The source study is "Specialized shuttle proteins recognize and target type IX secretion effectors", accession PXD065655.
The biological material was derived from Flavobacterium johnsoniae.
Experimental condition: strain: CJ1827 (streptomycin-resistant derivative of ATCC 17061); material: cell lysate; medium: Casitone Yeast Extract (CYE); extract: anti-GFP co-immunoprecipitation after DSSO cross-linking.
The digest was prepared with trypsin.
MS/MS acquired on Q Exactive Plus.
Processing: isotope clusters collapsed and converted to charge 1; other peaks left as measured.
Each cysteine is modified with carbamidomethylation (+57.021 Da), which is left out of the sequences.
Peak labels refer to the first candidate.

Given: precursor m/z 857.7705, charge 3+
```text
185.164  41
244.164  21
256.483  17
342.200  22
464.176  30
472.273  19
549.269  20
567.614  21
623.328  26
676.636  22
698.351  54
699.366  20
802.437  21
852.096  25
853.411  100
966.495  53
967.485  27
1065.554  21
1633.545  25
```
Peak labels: y2 244.164; y6 623.328; y8 853.411; y9 966.495; y10 1065.554; prec-NH3^3 852.096
Peptide matches: {"QDGPTILVGHSWGGTVITEAGNHPK": "60%"}
Precursor neutral mass: 2570.290 Da